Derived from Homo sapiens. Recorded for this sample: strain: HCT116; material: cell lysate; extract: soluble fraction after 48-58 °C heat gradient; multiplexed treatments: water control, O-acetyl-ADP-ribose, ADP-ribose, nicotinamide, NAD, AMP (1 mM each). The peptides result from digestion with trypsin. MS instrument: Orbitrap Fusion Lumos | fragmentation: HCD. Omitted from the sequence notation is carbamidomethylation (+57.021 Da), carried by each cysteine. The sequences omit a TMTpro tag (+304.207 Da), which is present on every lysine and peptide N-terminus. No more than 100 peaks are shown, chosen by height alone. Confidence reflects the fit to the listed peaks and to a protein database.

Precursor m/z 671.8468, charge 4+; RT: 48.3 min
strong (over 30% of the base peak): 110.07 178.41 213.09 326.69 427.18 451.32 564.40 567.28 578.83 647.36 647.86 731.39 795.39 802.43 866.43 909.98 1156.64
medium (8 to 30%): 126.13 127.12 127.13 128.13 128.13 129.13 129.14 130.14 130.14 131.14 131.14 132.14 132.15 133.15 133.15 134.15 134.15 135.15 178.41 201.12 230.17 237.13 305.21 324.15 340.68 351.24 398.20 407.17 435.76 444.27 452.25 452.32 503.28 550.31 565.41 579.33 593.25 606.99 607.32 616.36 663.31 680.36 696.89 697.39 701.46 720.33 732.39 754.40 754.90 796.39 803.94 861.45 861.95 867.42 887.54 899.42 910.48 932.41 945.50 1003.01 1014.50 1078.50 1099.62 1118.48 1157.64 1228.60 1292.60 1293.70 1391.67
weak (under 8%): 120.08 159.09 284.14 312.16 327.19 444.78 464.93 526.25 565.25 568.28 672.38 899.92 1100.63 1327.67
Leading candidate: M[Oxidation]DIDAPDVDVHGPDWHLK (99%)
PTMs: oxidation on M1
Chemical formula: C107[13C]14H184N26[15N]4O36S
Precursor error: +0.7 ppm
Backbone bonds with an ion: 16 of 17
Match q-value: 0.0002
Species: Homo sapiens
Observed mass: 2683.358 Da
Order taken from the database: P13-D14
Fragment ions: 110.07 immonium H, 126.13 reporter, 127.12 reporter, 127.13 reporter, 128.13 reporter, 128.13 reporter, 129.13 reporter, 129.14 reporter, 130.14 reporter, 130.14 reporter, 131.14 reporter, 131.14 reporter, 132.14 reporter, 132.15 reporter, 133.15 reporter, 133.15 reporter, 134.15 reporter, 134.15 reporter, 135.15 reporter, 159.09 immonium W, 213.09 internal PD, 237.13 internal VH, 305.21 intact tag, 312.16 internal PDV, 324.15 internal WH, 351.24 y(3)²⁺, 407.17 internal HGPD, 427.18 internal PDVD, 435.76 y(4)-NH3²⁺, 444.27 y(4)²⁺, 444.78 y(4)²⁺ iso1, 451.32 y(1), 452.25 b(1), 452.32 y(1) iso1, 464.93 y(9)³⁺, 503.28 b(2)-CH4SO, 526.25 internal PDVDV, 550.31 y(6)²⁺, 564.40 y(2), 565.41 y(2) iso1, 567.28 b(2), 568.28 b(2) iso1, 578.83 y(7)²⁺, 579.33 y(7)²⁺ iso1, 606.99 y(13)³⁺, 607.32 y(13)³⁺ iso1, 616.36 b(3)-CH4SO, 647.36 y(8)²⁺, 647.86 y(8)²⁺ iso1, 663.31 internal PDVDVH, 680.36 b(3), 696.89 y(9)²⁺, 697.39 y(9)²⁺ iso1, 701.46 y(3), 731.39 b(4)-CH4SO, 732.39 b(4)-CH4SO iso1, 754.40 y(10)²⁺, 754.90 y(10)²⁺ iso1, 795.39 b(4), 796.39 b(4) iso1, 802.43 b(5)-CH4SO, 803.94 y(11)²⁺, 861.45 y(12)²⁺, 861.95 y(12)²⁺ iso1, 866.43 b(5), 867.42 b(5) iso1, 887.54 y(4), 899.42 b(14)²⁺, 899.92 b(14)²⁺ iso1, 909.98 y(13)²⁺, 910.48 y(13)²⁺ iso1, 945.50 y(14)²⁺, 1003.01 y(15)²⁺, 1014.50 b(7)-CH4SO, 1078.50 b(7), 1099.62 y(6), 1100.63 y(6) iso1, 1156.64 y(7), 1157.64 y(7) iso1, 1228.60 b(9)-CH4SO, 1292.60 b(9), 1293.70 y(8), 1327.67 b(10)-CH4SO, 1391.67 b(10)